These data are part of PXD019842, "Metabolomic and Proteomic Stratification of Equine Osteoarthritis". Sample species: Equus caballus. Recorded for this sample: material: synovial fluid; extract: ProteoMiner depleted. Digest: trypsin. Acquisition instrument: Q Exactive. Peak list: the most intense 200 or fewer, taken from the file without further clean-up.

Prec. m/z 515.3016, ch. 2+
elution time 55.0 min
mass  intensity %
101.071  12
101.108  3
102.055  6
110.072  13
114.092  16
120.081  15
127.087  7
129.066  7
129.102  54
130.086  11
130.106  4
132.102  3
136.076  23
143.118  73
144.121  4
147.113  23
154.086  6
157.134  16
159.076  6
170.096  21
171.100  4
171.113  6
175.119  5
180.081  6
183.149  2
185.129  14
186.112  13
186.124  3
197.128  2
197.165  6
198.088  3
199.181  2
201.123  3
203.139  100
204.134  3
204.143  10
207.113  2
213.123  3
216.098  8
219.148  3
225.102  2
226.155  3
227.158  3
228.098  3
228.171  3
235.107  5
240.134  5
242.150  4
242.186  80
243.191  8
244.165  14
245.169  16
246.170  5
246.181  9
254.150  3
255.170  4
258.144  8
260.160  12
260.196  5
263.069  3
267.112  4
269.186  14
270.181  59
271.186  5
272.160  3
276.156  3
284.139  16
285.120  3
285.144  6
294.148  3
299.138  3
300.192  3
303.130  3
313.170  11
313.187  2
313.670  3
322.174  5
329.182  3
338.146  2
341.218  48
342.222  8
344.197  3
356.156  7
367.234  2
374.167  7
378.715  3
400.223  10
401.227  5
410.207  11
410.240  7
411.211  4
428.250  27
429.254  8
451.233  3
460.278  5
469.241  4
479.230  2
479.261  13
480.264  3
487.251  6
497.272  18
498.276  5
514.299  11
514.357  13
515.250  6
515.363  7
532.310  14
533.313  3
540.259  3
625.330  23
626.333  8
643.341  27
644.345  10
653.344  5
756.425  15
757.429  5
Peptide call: [Carbamidomethyl]-LVASSQLALA (0.90)
Chemical formula: C45H80N12O15
Monoisotopic mass: 1028.5866 Da
Precursor mass error: +2.0 ppm
Matched intensity: 52%
Source protein: Albumin (ALB, P35747)
Position in protein: 598-607
Order taken from the database: S5-Q6, L9-A10
Peak identities:
203.139 → y2
242.186 → a2
143.118 → a1
270.181 → b2
341.218 → b3
643.341 → b6
428.250 → b4
625.330 → b6-H2O
497.272 → b5-H2O
756.425 → b7
185.129 → y2-H2O
101.071 → imm. Q
644.345 → b6+i
204.143 → y2+i
258.144 → int VAS
243.191 → a2+i
429.254 → b4+i
626.333 → b6-H2O+i
342.222 → b3+i
216.098 → int SQ
374.167 → int ASSQ
410.240 → b4-H2O
171.113 → b1
159.076 → int AS
757.429 → b7+i
271.186 → b2+i
498.276 → b5-H2O+i
240.134 → int VAS-H2O
144.121 → a1+i
242.150 → int QL
198.088 → int SQ-H2O
285.120 → int SSQ-H2O
329.182 → int SQL
303.130 → int SSQ
313.187 → int QLA